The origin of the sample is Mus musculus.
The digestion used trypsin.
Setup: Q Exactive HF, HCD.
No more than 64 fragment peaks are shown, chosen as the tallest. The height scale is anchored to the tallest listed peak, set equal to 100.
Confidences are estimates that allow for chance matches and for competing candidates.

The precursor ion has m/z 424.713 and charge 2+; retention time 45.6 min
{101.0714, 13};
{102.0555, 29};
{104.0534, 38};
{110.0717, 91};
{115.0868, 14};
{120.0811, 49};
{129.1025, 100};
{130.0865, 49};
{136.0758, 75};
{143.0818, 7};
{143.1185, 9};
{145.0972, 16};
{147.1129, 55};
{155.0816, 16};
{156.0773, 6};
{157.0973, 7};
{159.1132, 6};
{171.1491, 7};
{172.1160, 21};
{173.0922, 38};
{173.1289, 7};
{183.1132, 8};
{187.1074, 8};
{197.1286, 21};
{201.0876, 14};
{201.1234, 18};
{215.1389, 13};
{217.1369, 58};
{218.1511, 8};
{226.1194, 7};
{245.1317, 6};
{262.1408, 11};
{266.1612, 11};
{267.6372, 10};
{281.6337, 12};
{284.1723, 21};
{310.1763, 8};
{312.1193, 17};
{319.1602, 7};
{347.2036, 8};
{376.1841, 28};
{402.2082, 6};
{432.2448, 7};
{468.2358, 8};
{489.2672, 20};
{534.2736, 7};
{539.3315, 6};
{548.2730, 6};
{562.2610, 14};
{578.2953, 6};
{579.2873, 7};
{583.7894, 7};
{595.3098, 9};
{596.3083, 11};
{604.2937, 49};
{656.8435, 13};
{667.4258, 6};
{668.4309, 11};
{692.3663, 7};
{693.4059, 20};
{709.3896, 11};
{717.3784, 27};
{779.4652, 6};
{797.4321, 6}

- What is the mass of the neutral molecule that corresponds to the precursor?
  Neutral mass = 2 × (m/z − 1.00728) = 847.411 Da.

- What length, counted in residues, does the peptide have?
  The peptide has 8 residues.

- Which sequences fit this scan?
  MLDIGGDK - 99%

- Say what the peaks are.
  147.1129 = y1 | 262.1408 = y2 | 319.1602 = y3 | 376.1841 = y4 | 489.2672 = y5 | 604.2937 = y6 | 717.3784 = y7 | 245.1317 = b2 | 129.1025 = y1-H2O | 130.0865 = y1-NH3 | 217.1369 = a2 | 104.0534 = imm. M

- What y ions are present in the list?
  y1, y2, y3, y4, y5, y6 and y7.

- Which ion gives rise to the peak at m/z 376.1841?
  m/z 376.1841 corresponds to y4, i.e. the last 4 residues (GGDK), charge 1+.

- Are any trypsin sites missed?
  No, none.

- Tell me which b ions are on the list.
  b2.